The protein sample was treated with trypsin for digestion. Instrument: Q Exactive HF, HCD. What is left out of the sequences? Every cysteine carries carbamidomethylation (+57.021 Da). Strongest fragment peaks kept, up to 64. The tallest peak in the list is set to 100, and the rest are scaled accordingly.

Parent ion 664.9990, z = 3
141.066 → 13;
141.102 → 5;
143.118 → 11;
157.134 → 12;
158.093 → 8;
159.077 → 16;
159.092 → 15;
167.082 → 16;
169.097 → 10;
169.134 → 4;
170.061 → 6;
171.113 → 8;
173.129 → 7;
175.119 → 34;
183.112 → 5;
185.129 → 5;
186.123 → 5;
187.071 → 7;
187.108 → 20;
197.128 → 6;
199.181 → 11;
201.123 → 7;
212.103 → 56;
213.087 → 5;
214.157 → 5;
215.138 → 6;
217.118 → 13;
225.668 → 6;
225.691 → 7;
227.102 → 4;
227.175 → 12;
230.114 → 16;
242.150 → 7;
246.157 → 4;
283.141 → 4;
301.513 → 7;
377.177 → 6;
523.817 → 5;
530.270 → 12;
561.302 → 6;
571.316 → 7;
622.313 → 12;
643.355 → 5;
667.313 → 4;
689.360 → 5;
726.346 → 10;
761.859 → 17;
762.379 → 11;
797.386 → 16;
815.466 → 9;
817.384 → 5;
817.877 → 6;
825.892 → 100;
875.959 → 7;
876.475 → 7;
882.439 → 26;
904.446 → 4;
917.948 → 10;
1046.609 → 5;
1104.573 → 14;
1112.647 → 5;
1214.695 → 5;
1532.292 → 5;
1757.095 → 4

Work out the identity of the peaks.
175.119	y1 +R
622.313	y4 +NWF
726.346	y10 2+
761.859	y11 2+ +A
797.386	y12 2+ +A
825.892	y13 2+ +G
882.439	y14 2+ +L
917.948	y15 2+ +A
159.077	b2 +AS
230.114	b3 +A
158.093	y1-NH3
667.313	y9-NH3 2+
817.384	y13-NH3 2+
141.066	b2-H2O
212.103	b3-H2O
143.118	int. LG-CO
157.134	int. AL-CO
171.113	int. LG
185.129	int. AL
242.150	int. ALG
159.092	Imm-W

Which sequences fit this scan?
- ASALGAATQREWENWFR 99%

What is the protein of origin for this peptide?
Alpha/beta hydrolase (OGH68_15795, A0ABY6IHQ8), residues 135 to 151.

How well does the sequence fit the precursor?
Error +7.5 ppm vs. calculated m/z 664.9940.

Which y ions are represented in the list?
y1, y4, y10, y11, y12, y13, y14 and y15.